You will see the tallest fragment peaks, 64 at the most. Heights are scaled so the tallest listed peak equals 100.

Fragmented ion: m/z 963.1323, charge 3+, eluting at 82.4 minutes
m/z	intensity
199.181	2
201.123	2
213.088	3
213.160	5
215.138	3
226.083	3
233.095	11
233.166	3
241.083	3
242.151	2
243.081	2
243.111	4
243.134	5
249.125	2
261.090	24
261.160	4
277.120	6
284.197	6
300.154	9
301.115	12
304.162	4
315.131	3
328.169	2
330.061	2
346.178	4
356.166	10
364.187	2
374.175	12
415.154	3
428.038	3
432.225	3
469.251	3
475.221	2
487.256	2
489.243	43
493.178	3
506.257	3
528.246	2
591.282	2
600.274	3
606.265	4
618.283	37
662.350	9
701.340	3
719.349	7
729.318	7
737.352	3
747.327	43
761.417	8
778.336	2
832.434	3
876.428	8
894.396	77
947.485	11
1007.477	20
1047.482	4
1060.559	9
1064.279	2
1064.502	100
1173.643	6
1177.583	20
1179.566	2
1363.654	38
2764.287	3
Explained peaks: y2 +ER (304.162), y3 +Q (432.225), y4 +G (489.243), y5 +E (618.283), y6 +E (747.327), y7 +F (894.396), y8 +L (1007.477), y9 +G (1064.502), y10 +L (1177.583), y12 +GE (1363.654), b2 +EM (261.090), b3 +I (374.175), b4 +L (487.256), b6 +SY (737.352), y5-H2O (600.274), y6-H2O (729.318), y9-NH3 (1047.482), b2-H2O (243.081), b3-H2O (356.166), b4-H2O (469.251), b6-H2O (719.349), b7-H2O (832.434), a2 (233.095), a3 (346.178), internal LS (201.123), internal EL-CO (215.138), internal FI-CO (233.166), internal NQ (243.111), internal EL (243.134), internal FE-CO (249.125), internal FI (261.160), internal FE (277.120), internal LGL (284.197), internal IGE (300.154), internal QGD (301.115), internal EGQ (315.131), internal LSY (364.187), internal NQGD (415.154)
Putative peptide: EMILSYLNQGDFIGELGLFEEGQER - almost certain
Modified residues: none
Calculated monoisotopic mass: 2886.3746 Da
Share of listed intensity explained: 84%
Order not fixed by the main ion series: E1-M2, S5-Y6, L7-I13, G14-E15, E24-R25

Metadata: Proteolytic enzyme: trypsin.